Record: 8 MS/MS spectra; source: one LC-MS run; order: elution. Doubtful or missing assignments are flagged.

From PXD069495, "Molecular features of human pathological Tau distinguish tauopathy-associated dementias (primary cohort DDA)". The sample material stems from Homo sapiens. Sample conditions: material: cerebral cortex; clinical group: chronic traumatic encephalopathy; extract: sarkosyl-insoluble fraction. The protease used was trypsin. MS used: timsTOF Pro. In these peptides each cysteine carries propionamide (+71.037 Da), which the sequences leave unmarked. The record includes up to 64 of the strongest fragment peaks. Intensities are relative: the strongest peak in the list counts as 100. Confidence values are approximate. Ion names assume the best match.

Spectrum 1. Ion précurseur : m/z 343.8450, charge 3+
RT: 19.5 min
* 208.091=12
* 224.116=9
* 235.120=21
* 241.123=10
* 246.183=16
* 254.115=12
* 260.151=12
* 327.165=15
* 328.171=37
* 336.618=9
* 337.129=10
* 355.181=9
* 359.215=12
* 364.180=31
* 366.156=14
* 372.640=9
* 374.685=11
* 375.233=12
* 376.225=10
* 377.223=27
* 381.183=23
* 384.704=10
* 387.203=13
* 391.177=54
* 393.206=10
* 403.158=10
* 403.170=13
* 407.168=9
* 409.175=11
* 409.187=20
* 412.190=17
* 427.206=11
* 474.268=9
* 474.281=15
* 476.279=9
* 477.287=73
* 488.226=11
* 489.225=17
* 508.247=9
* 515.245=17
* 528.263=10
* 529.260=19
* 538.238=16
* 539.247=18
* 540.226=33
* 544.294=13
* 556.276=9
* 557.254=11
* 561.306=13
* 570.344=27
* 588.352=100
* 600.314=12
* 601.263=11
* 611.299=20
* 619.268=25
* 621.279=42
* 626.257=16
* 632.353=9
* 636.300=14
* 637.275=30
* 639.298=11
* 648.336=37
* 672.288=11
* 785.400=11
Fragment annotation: y_2 246.183; y_3-H2O 359.215; b_3-H2O 364.180; y_3 377.223; y_7++ 393.206; y_4 474.281; b_5-H2O 538.238; y_5 561.306; y_6 648.336; y_7 785.400
Candidates:
#1 FPHSSPMVK | 90%

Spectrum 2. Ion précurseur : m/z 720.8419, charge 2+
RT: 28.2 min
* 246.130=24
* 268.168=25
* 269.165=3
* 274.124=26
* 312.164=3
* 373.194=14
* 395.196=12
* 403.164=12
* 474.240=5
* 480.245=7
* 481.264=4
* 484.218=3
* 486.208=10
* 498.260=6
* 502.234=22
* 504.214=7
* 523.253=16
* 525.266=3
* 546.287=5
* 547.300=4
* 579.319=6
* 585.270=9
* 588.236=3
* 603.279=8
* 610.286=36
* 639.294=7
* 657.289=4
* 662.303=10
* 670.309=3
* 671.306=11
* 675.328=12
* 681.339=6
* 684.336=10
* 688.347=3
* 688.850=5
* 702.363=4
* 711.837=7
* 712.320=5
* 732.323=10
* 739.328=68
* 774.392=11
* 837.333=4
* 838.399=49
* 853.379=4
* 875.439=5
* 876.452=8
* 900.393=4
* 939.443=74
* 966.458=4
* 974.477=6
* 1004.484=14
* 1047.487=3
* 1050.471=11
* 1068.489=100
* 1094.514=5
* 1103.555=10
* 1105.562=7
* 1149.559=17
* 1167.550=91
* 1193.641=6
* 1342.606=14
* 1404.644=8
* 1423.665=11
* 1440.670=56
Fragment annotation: a_2 246.130; b_2 274.124; b_3 373.194; y_3 395.196; internal CVE 403.164; a_4 474.240; b_4-H2O 484.218; b_4 502.234; internal CVET 504.214; y_5 523.253; y_6-CH4SO 546.287; b_5-H2O 585.270; b_5 603.279; y_6 610.286; y_12-H2O++ 662.303; y_12++ 671.306; y_7-CH4SO 675.328; b_6-H2O 684.336; precursor-H2O++ 711.837; precursor-NH3++ 712.320; y_7 739.328; y_8 838.399; y_9 939.443; y_10-CH4SO 1004.484; y_10-H2O 1050.471; y_10 1068.489; y_11-CH4SO 1103.555; y_11-H2O 1149.559; y_11 1167.550; precursor 1440.670
Candidates:
#1 VCVETVESGAM(ox)TK | 99%

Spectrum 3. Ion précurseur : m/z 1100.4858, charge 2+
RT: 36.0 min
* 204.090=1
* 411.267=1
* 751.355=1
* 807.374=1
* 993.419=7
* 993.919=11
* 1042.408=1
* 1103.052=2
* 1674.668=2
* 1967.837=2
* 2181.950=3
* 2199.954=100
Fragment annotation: b_4 411.267; y_8 807.374; y_21++ 993.419; y_21++ 13C 993.919; y_18 1674.668; y_21-H2O 1967.837; precursor 2199.954
Candidates:
#1 LTPVDCGGSSSGSSSGGSGTWSR | 60%

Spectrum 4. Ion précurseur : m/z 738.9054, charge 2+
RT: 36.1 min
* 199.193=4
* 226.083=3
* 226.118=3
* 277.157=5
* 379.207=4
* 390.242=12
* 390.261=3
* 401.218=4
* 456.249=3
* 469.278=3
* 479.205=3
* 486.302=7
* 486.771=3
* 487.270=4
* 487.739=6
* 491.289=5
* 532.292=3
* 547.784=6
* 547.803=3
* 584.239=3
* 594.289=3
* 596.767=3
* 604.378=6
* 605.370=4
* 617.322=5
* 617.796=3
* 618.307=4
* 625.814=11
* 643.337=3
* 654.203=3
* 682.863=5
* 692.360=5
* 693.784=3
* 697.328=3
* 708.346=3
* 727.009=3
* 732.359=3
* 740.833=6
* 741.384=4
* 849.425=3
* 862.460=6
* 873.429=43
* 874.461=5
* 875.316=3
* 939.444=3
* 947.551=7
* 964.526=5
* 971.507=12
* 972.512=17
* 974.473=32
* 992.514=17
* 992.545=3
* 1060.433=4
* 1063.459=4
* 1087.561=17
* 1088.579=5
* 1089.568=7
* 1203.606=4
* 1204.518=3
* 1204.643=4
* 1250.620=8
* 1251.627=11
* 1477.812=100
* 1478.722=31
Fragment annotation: y_8++ 487.739; y_10++ 625.814; y_7 873.429; y_8 974.473; b_9 1087.561; y_10 1250.620; y_10 13C 1251.627
Candidates:
#1 ILYLTPEQEKDK | 90%

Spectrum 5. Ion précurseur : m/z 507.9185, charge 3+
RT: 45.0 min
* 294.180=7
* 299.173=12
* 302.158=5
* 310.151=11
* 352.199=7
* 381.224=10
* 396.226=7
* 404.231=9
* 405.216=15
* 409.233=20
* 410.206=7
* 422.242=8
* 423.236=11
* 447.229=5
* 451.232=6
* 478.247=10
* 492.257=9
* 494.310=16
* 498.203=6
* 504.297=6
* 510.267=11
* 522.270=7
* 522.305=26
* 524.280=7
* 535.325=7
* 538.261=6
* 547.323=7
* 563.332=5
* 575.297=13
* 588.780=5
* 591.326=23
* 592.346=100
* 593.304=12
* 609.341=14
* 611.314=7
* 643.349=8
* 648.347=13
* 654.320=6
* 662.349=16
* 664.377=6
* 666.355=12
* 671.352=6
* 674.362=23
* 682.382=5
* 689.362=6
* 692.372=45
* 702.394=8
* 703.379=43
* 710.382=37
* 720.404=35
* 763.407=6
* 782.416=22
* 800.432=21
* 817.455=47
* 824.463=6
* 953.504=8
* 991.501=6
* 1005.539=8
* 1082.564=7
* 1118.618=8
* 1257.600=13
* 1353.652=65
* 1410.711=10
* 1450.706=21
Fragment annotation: y_4 547.323; y_5 662.349; y_7 953.504; y_8 1082.564; y_10 1353.652; y_11 1450.706
Candidates:
#1 APPCEYKDWLTK | 90%

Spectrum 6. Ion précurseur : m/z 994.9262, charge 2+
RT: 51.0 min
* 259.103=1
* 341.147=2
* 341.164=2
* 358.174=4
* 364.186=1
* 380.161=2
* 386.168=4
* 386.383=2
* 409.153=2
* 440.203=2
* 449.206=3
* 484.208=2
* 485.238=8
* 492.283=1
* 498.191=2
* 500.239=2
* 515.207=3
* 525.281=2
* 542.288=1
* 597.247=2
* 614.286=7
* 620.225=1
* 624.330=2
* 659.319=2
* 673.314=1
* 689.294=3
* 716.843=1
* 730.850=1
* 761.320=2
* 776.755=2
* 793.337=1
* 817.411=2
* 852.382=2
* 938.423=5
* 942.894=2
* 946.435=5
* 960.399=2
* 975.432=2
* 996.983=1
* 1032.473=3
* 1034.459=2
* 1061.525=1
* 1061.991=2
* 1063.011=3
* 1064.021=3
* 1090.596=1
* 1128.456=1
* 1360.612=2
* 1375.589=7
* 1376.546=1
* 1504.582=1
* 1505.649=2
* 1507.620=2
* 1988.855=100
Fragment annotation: a_3 259.103; a_4 358.174; b_4 386.168; b_5 485.238; b_6-NH3 597.247; b_6 614.286; y_14-H2O++ 793.337; y_9 1032.473; y_12 1375.589; precursor 1988.855
Candidates:
#1 DGNVVEPDMSAGFCPDHK | 60%

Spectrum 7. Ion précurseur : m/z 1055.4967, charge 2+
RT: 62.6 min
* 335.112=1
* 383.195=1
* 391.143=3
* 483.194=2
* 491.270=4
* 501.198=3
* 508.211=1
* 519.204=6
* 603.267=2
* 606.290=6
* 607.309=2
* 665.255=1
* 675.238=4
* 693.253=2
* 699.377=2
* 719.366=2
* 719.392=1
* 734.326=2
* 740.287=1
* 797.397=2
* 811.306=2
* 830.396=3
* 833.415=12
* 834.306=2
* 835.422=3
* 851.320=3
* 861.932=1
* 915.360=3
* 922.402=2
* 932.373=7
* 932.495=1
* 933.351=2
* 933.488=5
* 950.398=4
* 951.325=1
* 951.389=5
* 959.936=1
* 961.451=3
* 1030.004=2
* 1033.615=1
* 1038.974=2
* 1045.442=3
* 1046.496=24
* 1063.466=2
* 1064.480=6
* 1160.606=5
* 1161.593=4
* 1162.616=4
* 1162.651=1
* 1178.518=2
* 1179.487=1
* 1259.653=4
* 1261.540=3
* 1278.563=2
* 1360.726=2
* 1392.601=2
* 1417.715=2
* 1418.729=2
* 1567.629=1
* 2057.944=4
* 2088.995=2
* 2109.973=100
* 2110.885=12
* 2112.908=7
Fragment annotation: b_4 391.143; y_4 491.270; b_5-H2O 501.198; b_5 519.204; y_5 606.290; a_6 665.255; b_6-H2O 675.238; b_6 693.253; y_6 719.366; y_7 833.415; b_8-NH3 834.306; b_8 851.320; b_9-H2O 932.373; y_8 932.495; b_9-NH3 933.351; b_9 950.398; y_17++ 961.451; b_10-H2O 1045.442; precursor-H2O++ 1046.496; b_10 1063.466; y_10 1160.606; b_11 1178.518; y_11 1259.653; y_12 1360.726; y_13 1417.715; y_13 13C 1418.729; precursor 2109.973
Candidates:
#1 STDSQCGTVIDVNIDCAVK | 99%

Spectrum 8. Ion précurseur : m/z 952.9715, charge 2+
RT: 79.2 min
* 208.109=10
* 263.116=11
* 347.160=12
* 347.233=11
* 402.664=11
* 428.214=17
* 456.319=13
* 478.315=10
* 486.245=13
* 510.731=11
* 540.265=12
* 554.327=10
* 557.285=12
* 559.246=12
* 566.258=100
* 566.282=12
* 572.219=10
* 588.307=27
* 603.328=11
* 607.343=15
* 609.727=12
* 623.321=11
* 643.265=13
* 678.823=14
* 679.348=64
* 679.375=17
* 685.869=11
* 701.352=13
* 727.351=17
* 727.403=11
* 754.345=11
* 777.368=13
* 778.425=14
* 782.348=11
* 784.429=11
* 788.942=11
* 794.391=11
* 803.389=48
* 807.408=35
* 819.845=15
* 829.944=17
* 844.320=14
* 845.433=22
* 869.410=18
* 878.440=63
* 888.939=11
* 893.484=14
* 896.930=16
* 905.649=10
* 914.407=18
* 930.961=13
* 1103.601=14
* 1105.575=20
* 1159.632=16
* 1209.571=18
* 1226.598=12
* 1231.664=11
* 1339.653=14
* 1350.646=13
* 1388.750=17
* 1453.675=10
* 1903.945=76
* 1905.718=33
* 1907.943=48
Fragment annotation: b_3 486.245; b_4 557.285; y_5 566.258; y_6 679.348; y_13-H2O++ 701.352; b_6-H2O 782.348; y_14-H2O++ 794.391; y_14++ 803.389; y_7 807.408; y_8 878.440; b_7 914.407; y_10 1105.575; b_10-NH3 1209.571; b_10 1226.598; b_11 1339.653
Candidates:
#1 LWWADQNLAQLGTCSK | 99%